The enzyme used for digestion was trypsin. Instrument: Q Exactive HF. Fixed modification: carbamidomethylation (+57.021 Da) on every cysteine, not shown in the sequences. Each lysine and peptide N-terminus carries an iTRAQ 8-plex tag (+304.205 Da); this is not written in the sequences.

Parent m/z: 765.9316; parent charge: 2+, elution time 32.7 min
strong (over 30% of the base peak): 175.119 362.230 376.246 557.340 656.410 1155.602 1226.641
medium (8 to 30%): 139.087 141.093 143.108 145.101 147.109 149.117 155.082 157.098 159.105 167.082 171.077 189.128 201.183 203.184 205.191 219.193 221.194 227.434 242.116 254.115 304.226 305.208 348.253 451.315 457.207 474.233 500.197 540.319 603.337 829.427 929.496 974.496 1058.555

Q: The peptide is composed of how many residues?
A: Residue count: 12.

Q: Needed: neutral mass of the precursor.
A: Computed: 1529.849 Da. Method: (m/z − 1.00728) × 2.

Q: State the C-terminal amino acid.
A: The residue is arginine (R).

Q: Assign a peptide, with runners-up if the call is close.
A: APEGTDVPLTAR (high)

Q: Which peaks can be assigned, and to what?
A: y1 = 175.119, a1 = 348.253, b1 = 376.246, PEGTD internal = 500.197, y5-NH3 = 540.319, y5 = 557.340, y6 = 656.410, y9 = 929.496, b7 = 974.496, y10 = 1058.555, y11 = 1155.602

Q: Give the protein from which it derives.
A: Mitochondrial ribosomal protein L41 (A0A8C2SKW5), residues 178 to 189; it is shared, with other genes numbering 1.

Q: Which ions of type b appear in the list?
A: b1 and b7.